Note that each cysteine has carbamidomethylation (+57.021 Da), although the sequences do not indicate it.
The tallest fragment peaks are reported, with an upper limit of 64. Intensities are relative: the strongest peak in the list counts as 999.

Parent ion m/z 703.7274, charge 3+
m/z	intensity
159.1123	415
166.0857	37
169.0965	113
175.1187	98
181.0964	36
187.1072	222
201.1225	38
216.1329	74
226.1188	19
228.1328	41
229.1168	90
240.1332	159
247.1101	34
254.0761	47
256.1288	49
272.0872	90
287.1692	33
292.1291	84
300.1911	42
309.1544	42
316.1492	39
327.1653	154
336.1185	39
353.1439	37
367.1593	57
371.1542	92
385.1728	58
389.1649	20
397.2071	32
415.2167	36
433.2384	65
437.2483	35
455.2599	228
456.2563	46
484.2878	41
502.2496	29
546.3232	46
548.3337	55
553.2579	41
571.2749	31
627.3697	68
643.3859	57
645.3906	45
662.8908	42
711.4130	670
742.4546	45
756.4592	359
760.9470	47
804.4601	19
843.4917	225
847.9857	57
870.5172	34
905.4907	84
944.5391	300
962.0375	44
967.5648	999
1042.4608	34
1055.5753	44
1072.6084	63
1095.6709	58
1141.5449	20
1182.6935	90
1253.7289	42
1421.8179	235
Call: SVIDSSVPAASKPQVNALVAR
How sure: 0.99
Runners-up: n/a
PTMs: none
Formula: C91H157N27O30
Precursor mass error: +0.7 ppm
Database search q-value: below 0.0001
Organism: Mus musculus
Assignments:
* 159.1123 = a2
* 169.0965 = b2-18
* 175.1187 = y1
* 187.1072 = b2
* 201.1225 = internal-ID-28
* 216.1329 = internal-SK
* 226.1188 = internal-PQ
* 228.1328 = internal-QV
* 229.1168 = internal-ID
* 240.1332 = internal-PAA
* 287.1692 = internal-ASK
* 300.1911 = b3
* 316.1492 = internal-IDS
* 327.1653 = internal-PAAS
* 389.1649 = internal-DSSV
* 397.2071 = b4-18
* 415.2167 = b4
* 455.2599 = internal-PAASK
* 484.2878 = y9^2
* 502.2496 = b5
* 548.3337 = y10^2
* 571.2749 = b6-18
* 627.3697 = y12^2
* 643.3859 = y6
* 662.8908 = y13^2
* 711.4130 = y14^2
* 742.4546 = y7
* 760.9470 = y15^2
* 804.4601 = y16^2
* 847.9857 = y17^2
* 870.5172 = y8
* 905.4907 = y18^2
* 962.0375 = y19^2
* 967.5648 = y9
* 1095.6709 = y10
* 1182.6935 = y11
* 1253.7289 = y12
* 1421.8179 = y14

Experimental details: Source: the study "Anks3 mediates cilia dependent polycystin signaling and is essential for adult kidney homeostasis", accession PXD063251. Source organism: Mus musculus. Anti-Anks3 immunoprecipitation with Protein G magnetic beads; SDS-PAGE, 75 kDa band excised, in-gel reduction, alkylation and trypsin digestion; nanoACQUITY C18 nanoLC, Orbitrap HCD MS/MS, label-free quantitation, triplicate injections. The sample was digested using trypsin. Spectra were acquired on Q Exactive Plus.